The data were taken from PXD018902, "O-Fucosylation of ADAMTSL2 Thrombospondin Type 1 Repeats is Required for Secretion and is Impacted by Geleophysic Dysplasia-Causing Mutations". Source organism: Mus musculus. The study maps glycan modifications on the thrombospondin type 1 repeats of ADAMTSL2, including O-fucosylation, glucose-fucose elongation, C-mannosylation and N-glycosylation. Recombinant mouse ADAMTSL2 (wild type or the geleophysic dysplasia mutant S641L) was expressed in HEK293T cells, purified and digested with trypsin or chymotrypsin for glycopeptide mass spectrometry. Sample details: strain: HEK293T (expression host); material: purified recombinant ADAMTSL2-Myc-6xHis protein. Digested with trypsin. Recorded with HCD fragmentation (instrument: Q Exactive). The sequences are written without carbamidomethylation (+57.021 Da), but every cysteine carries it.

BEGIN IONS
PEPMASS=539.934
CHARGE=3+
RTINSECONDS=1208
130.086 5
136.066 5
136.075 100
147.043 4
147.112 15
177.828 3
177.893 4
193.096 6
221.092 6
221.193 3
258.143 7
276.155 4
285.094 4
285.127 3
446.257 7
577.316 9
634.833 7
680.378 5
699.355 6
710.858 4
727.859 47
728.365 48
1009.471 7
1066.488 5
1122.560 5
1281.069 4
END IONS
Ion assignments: 147.112 is y_1 | 276.155 is y_2 | 446.257 is y_4 | 577.316 is y_10^2+ | 634.833 is y_11^2+ | 699.355 is y_12^2+ | 727.859 is y_13^2+ | 221.092 is b_2 | 130.086 is y_1-NH3 | 258.143 is y_2-H2O | 193.096 is a_2 | 136.075 is Y immonium | 728.365 is y_13^2+ iso1
ID: YGEN[Deamidated]GRLSFFGLEK (confidence 98%)
Calculated mass: 1616.7835 Da; Share of listed intensity explained: 82%; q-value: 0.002; Protein's organism: Mus musculus